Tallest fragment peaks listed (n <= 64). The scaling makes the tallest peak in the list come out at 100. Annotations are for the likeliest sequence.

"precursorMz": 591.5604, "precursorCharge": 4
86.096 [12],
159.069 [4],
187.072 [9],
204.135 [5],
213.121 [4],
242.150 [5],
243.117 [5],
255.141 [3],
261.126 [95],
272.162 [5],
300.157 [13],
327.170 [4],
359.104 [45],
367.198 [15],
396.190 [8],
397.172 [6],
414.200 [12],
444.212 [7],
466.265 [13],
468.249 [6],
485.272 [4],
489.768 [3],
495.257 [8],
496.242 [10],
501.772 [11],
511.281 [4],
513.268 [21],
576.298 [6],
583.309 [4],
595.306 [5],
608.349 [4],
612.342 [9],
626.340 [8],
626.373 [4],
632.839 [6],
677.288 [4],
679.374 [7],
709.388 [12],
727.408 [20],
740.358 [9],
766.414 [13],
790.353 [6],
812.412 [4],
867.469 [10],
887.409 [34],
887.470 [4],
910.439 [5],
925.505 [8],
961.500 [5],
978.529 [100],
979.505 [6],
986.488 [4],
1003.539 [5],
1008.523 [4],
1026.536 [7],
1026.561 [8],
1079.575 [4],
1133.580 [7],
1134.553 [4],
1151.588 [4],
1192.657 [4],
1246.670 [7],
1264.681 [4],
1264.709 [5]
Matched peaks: L/I immonium 86.096, b2 242.150, y7²⁺ 444.212, b9-H2O²⁺ 501.772, b10²⁺ 576.298, b11²⁺ 632.839, y6 790.353, y7 887.409, y8 986.488, b10-H2O 1133.580, b10-NH3 1134.553, b10 1151.588, b11-H2O 1246.670, b11 1264.681
Candidate: QLINTVHVDMLIVPLRDEEE 90%
Modifications: none | Molecular formula: C103H171N27O34S | Theoretical neutral mass: 2362.2202 Da | Matched intensity: 17% | Bond coverage: 6 of 19 | Source protein: Universal stress protein A (uspA, P0AED2) | Position in protein: 125-144 | Neutral mass: 2362.212 Da

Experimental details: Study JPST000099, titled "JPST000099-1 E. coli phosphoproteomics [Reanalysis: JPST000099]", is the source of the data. The sample derives from Escherichia coli. Recorded for this sample: extract: phosphopeptide enrichment. Protein digestion was performed with trypsin. What were the spectra measured on? TripleTOF 5600.